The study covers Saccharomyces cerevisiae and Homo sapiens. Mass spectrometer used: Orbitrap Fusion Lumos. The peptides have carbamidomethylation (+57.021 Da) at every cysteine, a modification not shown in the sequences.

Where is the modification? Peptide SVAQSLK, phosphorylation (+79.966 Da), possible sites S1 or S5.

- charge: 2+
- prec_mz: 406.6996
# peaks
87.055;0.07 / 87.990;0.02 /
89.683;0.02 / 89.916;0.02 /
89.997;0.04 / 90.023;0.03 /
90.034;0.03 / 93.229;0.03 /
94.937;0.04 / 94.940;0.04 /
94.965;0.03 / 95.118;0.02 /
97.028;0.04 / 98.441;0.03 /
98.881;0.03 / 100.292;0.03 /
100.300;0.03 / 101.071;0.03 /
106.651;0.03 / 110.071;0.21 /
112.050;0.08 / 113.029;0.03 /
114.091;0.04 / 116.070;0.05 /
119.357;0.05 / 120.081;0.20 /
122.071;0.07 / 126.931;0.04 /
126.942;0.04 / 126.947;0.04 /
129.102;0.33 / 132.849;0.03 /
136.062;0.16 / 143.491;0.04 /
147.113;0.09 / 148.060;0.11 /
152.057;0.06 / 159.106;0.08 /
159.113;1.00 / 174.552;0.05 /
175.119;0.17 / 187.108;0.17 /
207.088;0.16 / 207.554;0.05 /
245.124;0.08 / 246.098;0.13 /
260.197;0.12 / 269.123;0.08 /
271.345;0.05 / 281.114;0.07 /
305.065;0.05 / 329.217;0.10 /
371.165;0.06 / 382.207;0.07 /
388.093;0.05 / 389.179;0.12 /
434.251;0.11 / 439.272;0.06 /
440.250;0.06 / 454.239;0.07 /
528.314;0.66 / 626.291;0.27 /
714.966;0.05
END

The evidence from b2 at 187.108 and y5 at 626.291 fits S5 and not S1. The answer is S5, corresponding to SVAQS(+79.97)LK.

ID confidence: secure
Identified fragments:
  159.113 a2
  528.314 y5-H3PO4
  129.102 y1-H2O
  626.291 y5
  187.108 b2
  260.197 y2
  329.217 y3-H3PO4
  147.113 y1
  269.123 y4-H2O++
  101.071 imm(Q)